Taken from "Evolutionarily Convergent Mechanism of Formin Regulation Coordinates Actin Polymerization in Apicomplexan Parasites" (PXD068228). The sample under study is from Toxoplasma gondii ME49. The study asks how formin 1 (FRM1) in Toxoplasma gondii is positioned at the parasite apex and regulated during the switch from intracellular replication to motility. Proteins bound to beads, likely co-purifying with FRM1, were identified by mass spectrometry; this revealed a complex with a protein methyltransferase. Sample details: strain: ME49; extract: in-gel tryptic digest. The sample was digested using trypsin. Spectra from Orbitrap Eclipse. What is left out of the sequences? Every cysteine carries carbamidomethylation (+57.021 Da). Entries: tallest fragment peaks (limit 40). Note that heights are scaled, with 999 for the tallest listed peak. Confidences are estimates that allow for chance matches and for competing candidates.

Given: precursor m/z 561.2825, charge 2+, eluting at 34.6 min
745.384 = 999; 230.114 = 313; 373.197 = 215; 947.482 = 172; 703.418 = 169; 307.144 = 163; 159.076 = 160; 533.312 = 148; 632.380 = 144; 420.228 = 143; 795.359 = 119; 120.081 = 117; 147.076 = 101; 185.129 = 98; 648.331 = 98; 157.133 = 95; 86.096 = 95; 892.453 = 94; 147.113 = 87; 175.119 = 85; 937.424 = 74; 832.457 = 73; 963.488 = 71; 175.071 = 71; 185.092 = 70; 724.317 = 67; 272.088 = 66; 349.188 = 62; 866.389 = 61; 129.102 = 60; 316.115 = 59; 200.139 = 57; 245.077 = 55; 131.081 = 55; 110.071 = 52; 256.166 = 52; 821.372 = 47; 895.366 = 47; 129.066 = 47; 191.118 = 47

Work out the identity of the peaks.
175.12 → y1
648.33 → y6
745.38 → y7
373.20 → y7++
892.45 → y8
963.49 → y9
159.08 → b2
230.11 → b3
131.08 → a2
185.09 → int PS
120.08 → imm(F)

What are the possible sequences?
SAAFPSASVER 0.99

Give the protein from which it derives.
RNA recognition motif-containing protein (TGME49_254210, S8FAB3), residues 123 to 133.